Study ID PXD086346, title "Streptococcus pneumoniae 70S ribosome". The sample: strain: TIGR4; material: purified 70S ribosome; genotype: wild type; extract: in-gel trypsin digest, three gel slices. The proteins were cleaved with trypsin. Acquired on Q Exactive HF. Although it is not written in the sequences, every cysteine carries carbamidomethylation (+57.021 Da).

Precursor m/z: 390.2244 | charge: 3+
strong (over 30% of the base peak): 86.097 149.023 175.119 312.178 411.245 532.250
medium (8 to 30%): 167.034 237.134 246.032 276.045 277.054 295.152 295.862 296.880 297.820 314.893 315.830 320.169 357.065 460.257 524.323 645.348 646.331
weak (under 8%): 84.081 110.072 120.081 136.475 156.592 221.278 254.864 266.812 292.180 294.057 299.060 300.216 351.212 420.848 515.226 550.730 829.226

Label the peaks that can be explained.
- 86.097: imm. L/I
- 110.072: imm. H
- 156.592: y2++
- 175.119: y1
- 237.134: internal VH
- 292.180: a2
- 295.152: y2-NH3
- 312.178: y2
- 320.169: b2
- 411.245: y3
- 515.226: b4-NH3
- 524.323: y4
- 532.250: b4

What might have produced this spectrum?
RYPDLLVHR
Certainty: high, 99%

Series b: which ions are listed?
b2 and b4.

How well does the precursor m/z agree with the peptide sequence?
Error in ppm: +0.1 (calculated m/z 390.2244).

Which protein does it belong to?
Ribonuclease R (rnr, A0A0H2UPW1), residues 563 to 571.

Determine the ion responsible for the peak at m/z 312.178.
For m/z 312.178, the assignment is y2: the last 2 residues (HR), charge 1+.